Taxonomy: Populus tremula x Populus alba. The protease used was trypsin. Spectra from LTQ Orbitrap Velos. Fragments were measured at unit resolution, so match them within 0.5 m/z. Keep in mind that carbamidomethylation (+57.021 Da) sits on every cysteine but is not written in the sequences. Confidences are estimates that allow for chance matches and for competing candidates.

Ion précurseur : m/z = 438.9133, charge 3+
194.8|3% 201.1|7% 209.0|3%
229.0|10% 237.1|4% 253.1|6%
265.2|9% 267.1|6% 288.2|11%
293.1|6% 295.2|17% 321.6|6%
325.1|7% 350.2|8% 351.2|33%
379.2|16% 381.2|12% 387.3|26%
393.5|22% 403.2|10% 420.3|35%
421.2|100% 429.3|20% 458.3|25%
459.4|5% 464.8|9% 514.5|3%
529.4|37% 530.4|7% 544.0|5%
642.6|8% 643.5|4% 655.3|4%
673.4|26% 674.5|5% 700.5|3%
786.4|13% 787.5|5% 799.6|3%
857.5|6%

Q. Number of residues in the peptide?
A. Its length is 12 residues.

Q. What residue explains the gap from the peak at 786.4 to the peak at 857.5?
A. A difference of 71.1 is observed; it matches alanine (A), residue mass 71.0.

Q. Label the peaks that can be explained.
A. 529.4 (y5), 420.3 (b8-H2O++), 673.4 (b6), 387.3 (y3), 458.3 (y4), 786.4 (b7), 288.2 (y2), 229.0 (b2), 265.2 (y5++), 464.8 (b9++), 642.6 (y6), 201.1 (a2), 530.4 (y5 isotope), 857.5 (b8), 544.0 (y10++), 674.5 (b6 isotope), 459.4 (y4 isotope), 787.5 (b7 isotope), 643.5 (y6 isotope), 655.3 (b6-H2O), 514.5 (b10++)

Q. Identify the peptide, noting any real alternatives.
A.
1. DLDDTLIAAVIR: secure, 99%

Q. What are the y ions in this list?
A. y2, y3, y4, y5, y6 and y10.

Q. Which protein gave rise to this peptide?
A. Rhodanese domain-containing protein (POPTR_013G128300, A0A2K1Y503, Populus trichocarpa), residues 448 to 459; it is shared, with other genes numbering 3.

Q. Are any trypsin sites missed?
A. Zero.

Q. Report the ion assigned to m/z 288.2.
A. The ion at m/z 288.2 is y2, corresponding to the last 2 residues (IR), charge 1+.